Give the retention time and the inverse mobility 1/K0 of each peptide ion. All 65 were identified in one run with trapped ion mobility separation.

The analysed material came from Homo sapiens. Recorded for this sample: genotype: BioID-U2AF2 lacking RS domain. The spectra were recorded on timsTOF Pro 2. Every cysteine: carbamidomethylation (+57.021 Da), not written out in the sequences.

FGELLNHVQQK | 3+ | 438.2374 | 47.4 min | 0.804
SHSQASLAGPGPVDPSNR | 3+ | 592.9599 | 37.2 min | 0.845
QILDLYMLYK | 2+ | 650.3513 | 87.1 min | 0.978
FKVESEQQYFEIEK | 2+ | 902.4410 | 61.1 min | 1.142
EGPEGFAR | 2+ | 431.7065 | 36.3 min | 0.796
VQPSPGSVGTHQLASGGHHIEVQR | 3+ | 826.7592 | 39.3 min | 1.049
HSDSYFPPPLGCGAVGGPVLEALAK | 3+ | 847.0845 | 91.9 min | 0.958
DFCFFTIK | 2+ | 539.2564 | 85.0 min | 0.874
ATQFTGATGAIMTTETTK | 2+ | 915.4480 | 59.2 min | 1.156
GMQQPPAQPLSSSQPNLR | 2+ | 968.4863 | 54.1 min | 1.142
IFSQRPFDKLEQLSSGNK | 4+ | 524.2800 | 61.8 min | 0.853
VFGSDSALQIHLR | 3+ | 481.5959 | 63.9 min | 0.806
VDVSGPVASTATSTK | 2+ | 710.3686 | 43.0 min | 1.023
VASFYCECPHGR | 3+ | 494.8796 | 35.7 min | 0.814
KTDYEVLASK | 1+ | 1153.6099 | 54.0 min | 1.422
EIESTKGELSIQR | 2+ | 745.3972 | 40.1 min | 1.039
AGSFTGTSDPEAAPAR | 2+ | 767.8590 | 39.3 min | 1.011
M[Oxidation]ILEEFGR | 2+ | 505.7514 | 56.2 min | 0.859
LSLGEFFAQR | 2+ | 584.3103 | 81.0 min | 0.908
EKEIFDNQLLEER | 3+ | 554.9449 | 61.5 min | 0.832
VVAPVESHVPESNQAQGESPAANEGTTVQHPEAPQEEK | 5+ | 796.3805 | 49.8 min | 1.019
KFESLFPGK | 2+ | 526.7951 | 52.1 min | 0.878
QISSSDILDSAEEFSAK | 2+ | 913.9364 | 77.0 min | 1.137
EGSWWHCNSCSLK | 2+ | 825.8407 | 49.3 min | 1.061
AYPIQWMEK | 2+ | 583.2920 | 65.1 min | 0.917
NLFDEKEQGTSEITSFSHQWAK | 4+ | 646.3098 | 71.5 min | 0.944
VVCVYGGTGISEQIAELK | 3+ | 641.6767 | 76.8 min | 0.949
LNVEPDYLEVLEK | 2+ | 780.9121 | 82.6 min | 1.081
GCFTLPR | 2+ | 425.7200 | 49.4 min | 0.811
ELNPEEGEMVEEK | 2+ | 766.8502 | 49.4 min | 1.031
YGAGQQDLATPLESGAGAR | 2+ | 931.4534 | 57.2 min | 1.153
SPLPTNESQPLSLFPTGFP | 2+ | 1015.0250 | 103.3 min | 1.198
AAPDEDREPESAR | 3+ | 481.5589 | 28.1 min | 0.796
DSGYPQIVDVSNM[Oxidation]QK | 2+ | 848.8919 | 59.2 min | 1.113
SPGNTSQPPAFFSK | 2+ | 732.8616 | 54.6 min | 1.011
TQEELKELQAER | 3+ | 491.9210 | 39.1 min | 0.807
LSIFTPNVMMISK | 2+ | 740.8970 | 87.8 min | 1.015
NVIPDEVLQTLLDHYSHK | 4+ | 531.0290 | 91.5 min | 0.817
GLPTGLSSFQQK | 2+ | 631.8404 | 59.8 min | 0.965
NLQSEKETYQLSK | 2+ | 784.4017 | 34.3 min | 1.070
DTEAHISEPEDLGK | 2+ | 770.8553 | 44.4 min | 1.032
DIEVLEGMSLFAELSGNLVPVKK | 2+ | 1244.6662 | 105.4 min | 1.407
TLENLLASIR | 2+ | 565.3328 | 81.2 min | 0.896
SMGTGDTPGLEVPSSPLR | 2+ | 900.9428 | 69.4 min | 1.115
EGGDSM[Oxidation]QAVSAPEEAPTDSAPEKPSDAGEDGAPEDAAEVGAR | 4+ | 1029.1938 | 55.8 min | 1.085
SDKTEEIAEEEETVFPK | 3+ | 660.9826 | 61.7 min | 0.974
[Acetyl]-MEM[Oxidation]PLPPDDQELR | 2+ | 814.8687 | 70.4 min | 1.079
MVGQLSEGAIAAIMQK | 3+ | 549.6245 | 81.4 min | 0.875
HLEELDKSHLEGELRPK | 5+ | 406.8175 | 45.5 min | 0.803
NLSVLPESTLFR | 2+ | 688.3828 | 81.6 min | 0.999
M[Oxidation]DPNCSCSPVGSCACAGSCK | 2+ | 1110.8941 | 34.5 min | 1.185
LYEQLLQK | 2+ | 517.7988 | 55.5 min | 0.898
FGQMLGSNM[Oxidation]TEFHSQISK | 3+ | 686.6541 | 57.0 min | 0.952
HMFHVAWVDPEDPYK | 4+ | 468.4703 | 66.8 min | 0.845
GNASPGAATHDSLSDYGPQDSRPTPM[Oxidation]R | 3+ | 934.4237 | 41.7 min | 1.092
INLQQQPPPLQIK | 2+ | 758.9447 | 64.7 min | 1.039
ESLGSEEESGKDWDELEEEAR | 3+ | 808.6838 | 62.0 min | 0.973
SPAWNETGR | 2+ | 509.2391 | 35.3 min | 0.860
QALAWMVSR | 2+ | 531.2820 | 62.3 min | 0.884
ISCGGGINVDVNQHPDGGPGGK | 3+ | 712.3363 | 46.2 min | 0.972
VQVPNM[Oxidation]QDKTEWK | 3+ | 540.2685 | 38.6 min | 0.838
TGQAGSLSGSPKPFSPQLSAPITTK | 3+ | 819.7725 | 63.7 min | 0.997
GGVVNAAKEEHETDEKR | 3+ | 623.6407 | 24.9 min | 0.900
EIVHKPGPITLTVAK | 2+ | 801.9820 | 50.5 min | 1.099
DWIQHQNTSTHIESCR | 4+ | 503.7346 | 39.3 min | 0.891